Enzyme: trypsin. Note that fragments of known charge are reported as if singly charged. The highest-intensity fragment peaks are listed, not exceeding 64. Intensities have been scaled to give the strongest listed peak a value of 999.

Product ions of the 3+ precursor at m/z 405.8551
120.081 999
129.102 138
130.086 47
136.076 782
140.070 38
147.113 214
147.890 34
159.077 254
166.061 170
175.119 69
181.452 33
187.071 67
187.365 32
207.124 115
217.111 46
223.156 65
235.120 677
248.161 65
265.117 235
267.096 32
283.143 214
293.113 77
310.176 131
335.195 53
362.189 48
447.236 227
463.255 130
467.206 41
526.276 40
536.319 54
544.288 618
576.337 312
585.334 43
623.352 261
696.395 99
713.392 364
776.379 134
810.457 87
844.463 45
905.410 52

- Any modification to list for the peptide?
  Nope.

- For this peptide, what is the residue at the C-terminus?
  Lysine (K)

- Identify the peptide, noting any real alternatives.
  1) FYETMPHYK: 99%

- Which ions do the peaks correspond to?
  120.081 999 imm F
129.102 138 y(1)-H2O
130.086 47 y(1)-NH3
136.076 782 imm Y
140.070 38 ?
147.113 214 y(1)
147.890 34 ?
159.077 254 ?
166.061 170 ?
175.119 69 ?
181.452 33 ?
187.071 67 ?
187.365 32 ?
207.124 115 PH-CO internal
217.111 46 ?
223.156 65 ?
235.120 677 PH internal
248.161 65 ?
265.117 235 YE-CO internal
267.096 32 ?
283.143 214 a(2)
293.113 77 YE internal
310.176 131 y(2)
335.195 53 ?
362.189 48 ?
447.236 227 y(3)
463.255 130 ?
467.206 41 TMPH internal
526.276 40 y(4)-H2O
536.319 54 ?
544.288 618 y(4)
576.337 312 ?
585.334 43 ?
623.352 261 ?
696.395 99 ?
713.392 364 ?
776.379 134 y(6)
810.457 87 ?
844.463 45 ?
905.410 52 y(7)

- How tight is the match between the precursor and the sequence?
  m/z (calc) = 405.8550; error = +0.4 ppm.

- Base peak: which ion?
  The peak at m/z 120.081 is assigned to imm F, which represents the immonium ion of phenylalanine.

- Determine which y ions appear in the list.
  y1, y2, y3, y4, y6 and y7.

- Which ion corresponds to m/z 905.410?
  The signal at m/z 905.410 corresponds to y(7), namely the last 7 residues (ETMPHYK), charge 1+.